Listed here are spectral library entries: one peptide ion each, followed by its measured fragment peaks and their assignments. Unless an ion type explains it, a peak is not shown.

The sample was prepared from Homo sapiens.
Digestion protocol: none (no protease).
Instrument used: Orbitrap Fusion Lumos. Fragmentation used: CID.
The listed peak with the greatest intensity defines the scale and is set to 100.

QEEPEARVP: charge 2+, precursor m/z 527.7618
215.14 | 3 y2+
227.10 | 2 int EP
240.10 | 23 b2-H2O+
241.08 | 8 b2-NH3+
258.11 | 7 b2+
298.14 | 6 int PEA
334.69 | 50 y6++
369.14 | 42 b3-H2O+
370.12 | 6 b3-NH3+
371.24 | 19 y3+
387.15 | 16 b3+
411.69 | 15 b7-H2O++
412.19 | 9 b7-NH3++
442.28 | 42 y4+
461.23 | 19 b8-H2O++
470.23 | 28 b8++
571.32 | 4 y5+
595.24 | 15 b5-H2O+
667.26 | 7 b6-NH3+
668.37 | 100 y6+
779.41 | 7 y7-H2O+
797.42 | 33 y7+
823.36 | 8 b7-NH3+
922.43 | 50 b8-NH3+
939.45 | 12 b8+
Posterior probability: 99%

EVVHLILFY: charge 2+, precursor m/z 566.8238
182.08 | 31 y1+
233.16 | 6 int LF-CO
261.16 | 11 int LF
329.15 | 74 y2+
442.23 | 37 y3+
467.28 | 7 b8-H2O++
476.29 | 30 b8++
673.40 | 15 b6-H2O+
691.41 | 45 b6+
786.49 | 39 b7-H2O+
804.50 | 73 b7+
904.53 | 4 y7+
933.56 | 54 b8-H2O+
951.57 | 100 b8+
Posterior probability: 95%